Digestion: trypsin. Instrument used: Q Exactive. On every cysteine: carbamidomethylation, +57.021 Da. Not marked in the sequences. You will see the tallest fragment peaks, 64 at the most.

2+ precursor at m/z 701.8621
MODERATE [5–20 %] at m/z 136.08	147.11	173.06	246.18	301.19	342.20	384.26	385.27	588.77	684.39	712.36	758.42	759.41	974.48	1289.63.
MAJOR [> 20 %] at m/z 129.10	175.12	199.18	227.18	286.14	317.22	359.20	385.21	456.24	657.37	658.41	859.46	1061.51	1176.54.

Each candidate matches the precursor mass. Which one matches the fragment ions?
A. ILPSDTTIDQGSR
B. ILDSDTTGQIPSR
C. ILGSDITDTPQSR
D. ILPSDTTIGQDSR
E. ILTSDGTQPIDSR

B fits best.

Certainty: 99%
Marked peaks: [(175.12, "y_1"), (359.20, "y_3"), (657.37, "y_6"), (758.42, "y_7"), (859.46, "y_8"), (974.48, "y_9"), (1061.51, "y_10"), (1176.54, "y_11"), (588.77, "y_11++"), (1289.63, "y_12"), (227.18, "b_2"), (342.20, "b_3"), (199.18, "a_2")]